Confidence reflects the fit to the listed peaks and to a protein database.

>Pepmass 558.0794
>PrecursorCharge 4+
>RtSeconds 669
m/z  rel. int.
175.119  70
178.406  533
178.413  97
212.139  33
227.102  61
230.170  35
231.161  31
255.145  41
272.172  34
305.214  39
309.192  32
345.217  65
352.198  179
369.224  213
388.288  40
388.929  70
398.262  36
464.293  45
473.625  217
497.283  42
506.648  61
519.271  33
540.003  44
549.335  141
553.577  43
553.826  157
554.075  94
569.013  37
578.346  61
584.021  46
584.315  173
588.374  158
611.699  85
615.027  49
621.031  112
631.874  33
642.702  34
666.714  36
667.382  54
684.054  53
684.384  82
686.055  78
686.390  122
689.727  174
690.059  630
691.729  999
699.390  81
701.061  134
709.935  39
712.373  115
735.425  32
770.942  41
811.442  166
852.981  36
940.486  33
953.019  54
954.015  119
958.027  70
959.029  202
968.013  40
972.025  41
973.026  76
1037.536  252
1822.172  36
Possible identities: {"(tmtpro)-RVEAK(tmtpro)PEVQSQPPR": "99%"}
Calculated monoisotopic mass: 2228.2886 Da | Error: -0.1 ppm | Matched intensity: 38% | Protein match: Ras GTPase-activating protein-binding protein 2 (G3BP2, Q9UN86) | Location: 277-290 | Neutral mass: 2228.288 Da | Termini: one end was not made by the enzyme | Order taken from the database: V2-E3
Ions assigned: 175.119 (y1); 272.172 (y2); 369.224 (y3); 497.283 (y4); 584.315 (y5); 712.373 (y6); 811.442 (y7); 940.486 (y8); 1037.536 (y9); 519.271 (y9(2+)); 735.425 (y10(2+)); 770.942 (y11(2+)); 231.161 (b1(2+)); 345.217 (b3(2+)); 398.262 (b5(3+)); 709.935 (b7(2+)); 473.625 (b7(3+)); 506.648 (b8(3+)); 549.335 (b9(3+)); 578.346 (b10(3+)); 621.031 (b11(3+)); 255.145 (y2-17); 352.198 (y3-17); 588.374 (b5-17(2+)); 553.577 (precursor-18(4+)); 553.826 (precursor-17(4+)); 305.214 (whole tag); 554.075 (precursor-17(4+)+i)

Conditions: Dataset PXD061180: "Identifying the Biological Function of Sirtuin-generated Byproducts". Derived from Homo sapiens. The sample: strain: HCT116; material: cell lysate; extract: soluble fraction after 48-58 °C heat gradient; multiplexed treatments: water control, O-acetyl-ADP-ribose, ADP-ribose, nicotinamide, NAD, AMP (1 mM each). Protein cleavage by trypsin. The measurements used Orbitrap Fusion Lumos as the mass spectrometer and HCD for fragmentation.